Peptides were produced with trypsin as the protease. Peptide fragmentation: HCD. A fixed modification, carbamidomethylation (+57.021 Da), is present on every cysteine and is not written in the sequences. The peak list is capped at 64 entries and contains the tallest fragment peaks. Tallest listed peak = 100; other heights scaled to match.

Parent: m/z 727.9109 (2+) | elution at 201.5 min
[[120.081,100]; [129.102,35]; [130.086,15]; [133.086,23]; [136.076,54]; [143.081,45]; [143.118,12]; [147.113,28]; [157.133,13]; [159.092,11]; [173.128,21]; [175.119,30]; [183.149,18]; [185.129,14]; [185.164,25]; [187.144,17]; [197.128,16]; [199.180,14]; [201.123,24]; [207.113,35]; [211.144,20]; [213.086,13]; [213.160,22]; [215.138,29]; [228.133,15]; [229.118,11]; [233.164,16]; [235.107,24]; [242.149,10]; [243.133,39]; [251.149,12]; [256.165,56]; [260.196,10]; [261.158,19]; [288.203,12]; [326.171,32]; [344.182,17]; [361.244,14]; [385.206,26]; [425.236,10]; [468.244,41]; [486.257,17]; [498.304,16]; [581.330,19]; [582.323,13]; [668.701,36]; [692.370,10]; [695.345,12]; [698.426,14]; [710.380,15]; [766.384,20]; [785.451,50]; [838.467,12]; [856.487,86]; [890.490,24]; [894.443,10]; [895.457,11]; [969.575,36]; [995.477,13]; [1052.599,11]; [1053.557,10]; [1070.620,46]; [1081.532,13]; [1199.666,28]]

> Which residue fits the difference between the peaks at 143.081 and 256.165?
For a gap of 113.084, the match is leucine or isoleucine (L/I), with residue mass 113.084.

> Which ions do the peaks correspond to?
147.113 -> y1 | 260.196 -> y2 | 361.244 -> y3 | 498.304 -> y4 | 698.426 -> y6 | 785.451 -> y7 | 856.487 -> y8 | 969.575 -> y9 | 1070.620 -> y10 | 1199.666 -> y11 | 143.081 -> b1 | 256.165 -> b2 | 385.206 -> b3 | 486.257 -> b4 | 129.102 -> y1-H2O | 130.086 -> y1-NH3 | 838.467 -> y8-H2O | 1052.599 -> y10-H2O | 468.244 -> b4-H2O | 581.330 -> b5-H2O | 326.171 -> int LET-H2O | 344.182 -> int LET

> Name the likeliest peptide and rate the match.
[+43.0058]-VLETLASSLHTLK [0.99]

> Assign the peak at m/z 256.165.
m/z 256.165 = b2; the first 2 residues (VL), charge 1+.

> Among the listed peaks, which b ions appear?
b1, b2, b3 and b4.